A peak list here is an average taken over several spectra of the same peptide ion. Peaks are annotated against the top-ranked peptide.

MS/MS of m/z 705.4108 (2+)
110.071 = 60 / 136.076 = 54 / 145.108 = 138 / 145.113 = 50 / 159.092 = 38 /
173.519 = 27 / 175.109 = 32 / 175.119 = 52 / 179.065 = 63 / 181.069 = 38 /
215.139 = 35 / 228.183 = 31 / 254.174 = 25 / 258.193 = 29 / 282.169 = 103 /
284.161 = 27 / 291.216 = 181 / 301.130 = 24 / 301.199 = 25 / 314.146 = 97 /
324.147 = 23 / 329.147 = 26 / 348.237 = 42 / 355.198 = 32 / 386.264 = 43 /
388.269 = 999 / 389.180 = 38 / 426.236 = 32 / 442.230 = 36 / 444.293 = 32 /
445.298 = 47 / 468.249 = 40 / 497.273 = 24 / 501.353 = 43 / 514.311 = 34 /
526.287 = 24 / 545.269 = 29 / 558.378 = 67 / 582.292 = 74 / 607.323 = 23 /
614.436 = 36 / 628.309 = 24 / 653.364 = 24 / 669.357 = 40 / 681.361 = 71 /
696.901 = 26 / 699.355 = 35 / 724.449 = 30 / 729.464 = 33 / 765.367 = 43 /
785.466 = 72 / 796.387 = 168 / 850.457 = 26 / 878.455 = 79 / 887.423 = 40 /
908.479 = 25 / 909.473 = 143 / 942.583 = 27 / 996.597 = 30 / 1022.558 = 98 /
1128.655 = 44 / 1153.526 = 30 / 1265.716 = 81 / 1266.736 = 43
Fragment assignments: y1 291.216; y2 388.269; y3 501.353; y4 614.436; y5 729.464; y7 942.583; y8 1128.655; b1 282.169; b2 468.249; b3 582.292; b4 681.361; b5 796.387; b6 909.473; b7 1022.558; a1 254.174; a4 653.364; precursor-NH3++ 696.901; int WN 301.130; int NVD 329.147; int NVDL 442.230; imm(H) 110.071; imm(W) 159.092; tag ion 145.108
Interpretation: (+144.10)-HWNVDLIPK(+144.10) [secure, 99%]
Chemical formula: C61[13C]6H104N16[15N]2O15
Monoisotopic mass: 1408.8071 Da
Matched intensity: 60%
Cleavages seen: 8 of 8

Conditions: Source species: Plasmodium falciparum. For these spectra the fragmentation method was HCD.